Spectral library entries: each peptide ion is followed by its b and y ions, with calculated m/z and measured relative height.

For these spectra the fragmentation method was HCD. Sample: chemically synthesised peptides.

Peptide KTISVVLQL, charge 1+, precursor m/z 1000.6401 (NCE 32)
#1 260.1605(10%) y(2)
#2 343.2340(12%) b(3)
#3 373.2445(8%) y(3)
#4 430.2660(12%) b(4)
#5 529.3344(81%) b(5)
#6 628.4028(100%) b(6)
#7 741.4869(79%) b(7)
#8 869.5455(38%) b(8)

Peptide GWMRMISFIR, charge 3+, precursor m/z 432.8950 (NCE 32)
#1 175.1190(26%) y(1)
#2 218.1394(2%) y(3)²⁺
#3 244.1080(16%) b(2)
#4 266.1284(5%) b(4)²⁺
#5 288.2030(9%) y(2)
#6 388.1907(3%) b(6)²⁺
#7 435.2714(11%) y(3)
#8 461.7682(9%) y(7)²⁺
#9 522.3035(45%) y(4)
#10 527.2885(100%) y(8)²⁺
#11 531.2496(16%) b(4)
#12 620.3281(3%) y(9)²⁺
#13 635.3875(7%) y(5)
#14 662.2902(7%) b(5)
#15 766.4280(13%) y(6)

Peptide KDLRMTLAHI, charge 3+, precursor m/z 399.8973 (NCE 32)
#1 132.1019(47%) y(1)
#2 244.1292(6%) b(2)
#3 257.1608(2%) b(4)²⁺
#4 269.1608(100%) y(2)
#5 322.6811(1%) b(5)²⁺
#6 340.1979(20%) y(3)
#7 343.1887(2%) y(6)²⁺
#8 373.2049(7%) b(6)²⁺
#9 421.2393(50%) y(7)²⁺
#10 429.7469(14%) b(7)²⁺
#11 453.2820(6%) y(4)
#12 465.2655(18%) b(8)²⁺
#13 477.7813(59%) y(8)²⁺
#14 533.7949(9%) b(9)²⁺
#15 535.2948(98%) y(9)²⁺
#16 554.3297(5%) y(5)
#17 644.3549(1%) b(5)
#18 685.3702(5%) y(6)
#19 745.4025(3%) b(6)
#20 841.4713(17%) y(7)
#21 858.4866(7%) b(7)
#22 929.5237(15%) b(8)

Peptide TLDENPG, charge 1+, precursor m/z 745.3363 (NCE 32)
#1 173.0921(100%) y(2)
#2 215.1390(35%) b(2)
#3 287.1350(36%) y(3)
#4 330.1660(48%) b(3)
#5 459.2086(26%) b(4)
#6 573.2515(18%) b(5)

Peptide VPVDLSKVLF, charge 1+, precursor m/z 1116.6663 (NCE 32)
#1 197.1284(8%) b(2)
#2 411.2238(38%) b(4)
#3 506.3337(14%) y(4)
#4 524.3079(34%) b(5)
#5 611.3399(18%) b(6)
#6 739.4349(100%) b(7)
#7 838.5033(86%) b(8)
#8 951.5873(53%) b(9)

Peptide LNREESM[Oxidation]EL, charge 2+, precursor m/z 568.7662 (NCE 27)
#1 132.1019(28%) y(1)
#2 261.1445(21%) y(2)
#3 438.6976(23%) b(7)²⁺
#4 503.2189(53%) b(8)²⁺
#5 642.3206(55%) b(5)
#6 729.3526(45%) b(6)
#7 876.3880(100%) b(7)
#8 909.3982(15%) y(7)
#9 1005.4306(79%) b(8)
#10 1023.4412(24%) y(8)